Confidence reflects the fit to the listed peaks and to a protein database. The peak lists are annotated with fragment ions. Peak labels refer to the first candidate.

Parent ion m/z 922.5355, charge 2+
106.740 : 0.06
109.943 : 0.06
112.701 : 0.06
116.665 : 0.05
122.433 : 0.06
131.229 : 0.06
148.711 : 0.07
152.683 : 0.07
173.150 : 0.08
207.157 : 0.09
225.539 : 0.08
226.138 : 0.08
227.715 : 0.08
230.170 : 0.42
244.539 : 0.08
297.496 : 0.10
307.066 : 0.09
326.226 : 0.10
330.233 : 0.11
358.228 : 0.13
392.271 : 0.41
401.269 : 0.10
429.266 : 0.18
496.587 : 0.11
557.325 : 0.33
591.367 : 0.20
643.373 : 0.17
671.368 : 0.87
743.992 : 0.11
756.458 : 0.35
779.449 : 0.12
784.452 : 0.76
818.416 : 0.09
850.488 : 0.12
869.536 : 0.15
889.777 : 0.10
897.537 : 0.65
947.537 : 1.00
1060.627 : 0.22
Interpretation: unidentified
Measured neutral mass: 1843.056 Da

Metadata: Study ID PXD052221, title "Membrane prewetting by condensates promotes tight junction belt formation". Sample: Canis lupus familiaris. The sample: strain: MDCK-II. Proteolysis was carried out with trypsin. Instrument for these spectra: Orbitrap Fusion Lumos.